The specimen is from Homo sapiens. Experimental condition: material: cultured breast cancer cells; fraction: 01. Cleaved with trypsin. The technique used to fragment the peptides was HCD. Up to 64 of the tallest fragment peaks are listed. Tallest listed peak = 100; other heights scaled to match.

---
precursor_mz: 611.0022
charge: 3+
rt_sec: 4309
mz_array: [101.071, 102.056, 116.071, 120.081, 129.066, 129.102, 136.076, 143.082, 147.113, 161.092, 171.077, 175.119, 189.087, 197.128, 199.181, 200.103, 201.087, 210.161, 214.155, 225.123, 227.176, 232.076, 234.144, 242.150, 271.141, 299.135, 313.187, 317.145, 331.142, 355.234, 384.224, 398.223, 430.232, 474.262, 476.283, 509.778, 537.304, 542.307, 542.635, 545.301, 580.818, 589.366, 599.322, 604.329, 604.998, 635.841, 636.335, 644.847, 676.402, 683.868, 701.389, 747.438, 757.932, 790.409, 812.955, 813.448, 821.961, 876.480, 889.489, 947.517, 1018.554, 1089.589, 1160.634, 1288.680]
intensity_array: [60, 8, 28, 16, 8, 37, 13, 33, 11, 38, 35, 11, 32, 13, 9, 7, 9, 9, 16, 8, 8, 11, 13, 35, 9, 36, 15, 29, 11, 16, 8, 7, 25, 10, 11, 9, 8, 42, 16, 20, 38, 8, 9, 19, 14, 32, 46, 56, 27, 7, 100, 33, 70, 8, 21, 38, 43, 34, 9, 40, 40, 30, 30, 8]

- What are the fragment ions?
  147.113 = y1, 234.144 = y2, 476.283 = y4, 589.366 = y5, 676.402 = y6, 747.438 = y7, 876.480 = y8, 947.517 = y9, 474.262 = y9^2, 1018.554 = y10, 509.778 = y10^2, 1089.589 = y11, 545.301 = y11^2, 1160.634 = y12, 580.818 = y12^2, 1288.680 = y13, 644.847 = y13^2, 701.389 = y14^2, 757.932 = y15^2, 821.961 = y16^2, 189.087 = b2, 317.145 = b3, 430.232 = b4, 813.448 = b8, 129.102 = y1-H2O, 635.841 = y13-H2O^2, 636.335 = y13-NH3^2, 812.955 = y16-H2O^2, 171.077 = b2-H2O, 299.135 = b3-H2O, 161.092 = a2, 604.998 = prec-H2O^3, 143.082 = internal AA, 199.181 = internal LL-CO, 200.103 = internal QA, 201.087 = internal AE, 214.155 = internal QL-CO, 227.176 = internal LL, 242.150 = internal QL, 271.141 = internal QAA, 313.187 = internal LQA, 355.234 = internal QLL, 384.224 = internal LQAA, 101.071 = immonium Q, 102.056 = immonium E

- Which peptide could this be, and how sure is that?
  STQLLQAAAAEASLNKSK
ID confidence: 0.99